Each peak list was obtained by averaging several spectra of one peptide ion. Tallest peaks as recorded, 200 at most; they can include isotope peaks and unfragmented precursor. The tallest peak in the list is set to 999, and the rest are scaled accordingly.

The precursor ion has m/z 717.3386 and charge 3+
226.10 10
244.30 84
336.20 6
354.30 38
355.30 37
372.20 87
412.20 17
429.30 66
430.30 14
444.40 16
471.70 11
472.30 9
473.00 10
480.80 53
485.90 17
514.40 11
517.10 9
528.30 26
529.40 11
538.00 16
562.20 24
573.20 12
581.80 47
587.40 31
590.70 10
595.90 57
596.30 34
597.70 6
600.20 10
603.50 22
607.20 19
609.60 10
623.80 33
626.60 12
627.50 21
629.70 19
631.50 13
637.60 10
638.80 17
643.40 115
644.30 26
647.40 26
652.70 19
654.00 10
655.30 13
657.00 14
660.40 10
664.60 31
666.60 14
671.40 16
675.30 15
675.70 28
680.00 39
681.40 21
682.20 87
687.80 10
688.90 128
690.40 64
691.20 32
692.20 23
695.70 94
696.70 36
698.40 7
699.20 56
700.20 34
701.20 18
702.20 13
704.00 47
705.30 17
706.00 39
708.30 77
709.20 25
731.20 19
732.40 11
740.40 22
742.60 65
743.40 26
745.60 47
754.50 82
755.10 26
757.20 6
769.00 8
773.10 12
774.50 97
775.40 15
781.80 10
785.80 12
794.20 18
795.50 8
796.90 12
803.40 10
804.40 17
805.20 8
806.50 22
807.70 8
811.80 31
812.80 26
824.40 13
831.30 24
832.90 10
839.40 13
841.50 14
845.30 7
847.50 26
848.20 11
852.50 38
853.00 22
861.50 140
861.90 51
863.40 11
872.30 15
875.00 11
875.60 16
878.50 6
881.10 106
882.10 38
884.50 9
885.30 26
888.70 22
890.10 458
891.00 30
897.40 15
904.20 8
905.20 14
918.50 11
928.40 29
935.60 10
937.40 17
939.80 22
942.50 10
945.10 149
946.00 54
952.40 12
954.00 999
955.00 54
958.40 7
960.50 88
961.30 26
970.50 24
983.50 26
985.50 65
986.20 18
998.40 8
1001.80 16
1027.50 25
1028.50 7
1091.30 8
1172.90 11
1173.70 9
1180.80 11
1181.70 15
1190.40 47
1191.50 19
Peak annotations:
954.00,b_16 2+
890.10,b_15 2+
945.10,b_16-H2O 2+
861.50,b_14 2+
688.90,b_11 2+
643.40,y_6
881.10,b_15-H2O 2+
774.50,y_7
960.50,y_8
372.20,y_3
244.30,y_2
754.50,b_12 2+
429.30,y_4
595.90,b_10 2+
354.30,y_3-H2O
644.30,y_6 M+1
528.30,y_5
1027.50,b_9
970.50,b_8
775.40,y_7 M+1
430.30,y_4 M+1
529.40,y_5 M+1
1028.50,b_9 M+1
Best match: QLHSFDLEGYWMDVGQPK
Match confidence: near certain, 99%
Modified residues: none
Calculated monoisotopic mass: 2148.9939 Da
Cleavages seen: 9 of 17
From protein: Mannose-1-phosphate guanyltransferase (mpg1, O74484)
Position in protein: 207-224
Protein's organism: Schizosaccharomyces pombe
Order not fixed by the main ion series: Q1-E8, P17-K18

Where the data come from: The sample is from Schizosaccharomyces pombe. The method of fragmentation was CID. Fragment masses are of low resolution, good to about 0.5 m/z.